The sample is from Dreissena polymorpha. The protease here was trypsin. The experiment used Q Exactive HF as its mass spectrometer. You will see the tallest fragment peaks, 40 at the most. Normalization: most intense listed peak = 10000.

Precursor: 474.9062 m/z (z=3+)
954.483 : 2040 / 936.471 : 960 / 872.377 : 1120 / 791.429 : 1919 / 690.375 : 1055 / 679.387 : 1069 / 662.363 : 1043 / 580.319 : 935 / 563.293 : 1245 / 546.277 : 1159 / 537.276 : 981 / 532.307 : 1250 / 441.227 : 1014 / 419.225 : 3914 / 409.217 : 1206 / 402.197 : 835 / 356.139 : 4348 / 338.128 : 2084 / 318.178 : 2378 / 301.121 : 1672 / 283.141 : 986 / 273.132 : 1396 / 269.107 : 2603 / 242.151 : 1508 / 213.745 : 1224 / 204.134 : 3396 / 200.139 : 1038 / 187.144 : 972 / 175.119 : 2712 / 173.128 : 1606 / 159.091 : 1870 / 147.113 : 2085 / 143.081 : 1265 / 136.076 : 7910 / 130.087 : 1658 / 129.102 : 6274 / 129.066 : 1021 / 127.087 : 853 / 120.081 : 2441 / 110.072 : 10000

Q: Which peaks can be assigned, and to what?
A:
mz,ion
147.113,y1 +K
204.134,y2 +G
318.178,y3 +N
419.225,y4 +T
532.307,y5 +L
690.375,y7 +GT
791.429,y8 +T
954.483,y9 +Y
546.277,y10 2+ +H
129.102,y1-H2O
130.087,y1-NH3
402.197,y4-NH3
936.471,y9-H2O
537.276,y10-H2O 2+
173.128,a2
269.107,internal MH
338.128,internal SMH-H2O
356.139,internal SMH
110.072,immonium H
136.076,immonium Y

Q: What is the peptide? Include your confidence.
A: LSMHYTGTLTNGK, probability 99%

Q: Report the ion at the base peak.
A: Peak m/z 110.072 -> immonium H: the immonium ion of histidine.

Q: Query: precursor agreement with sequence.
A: Since the calculated m/z is 474.9064, the error works out to -0.4 ppm.

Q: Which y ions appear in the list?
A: y1, y2, y3, y4, y5, y7, y8, y9 and y10.

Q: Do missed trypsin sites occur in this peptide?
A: Missed cleavages: none.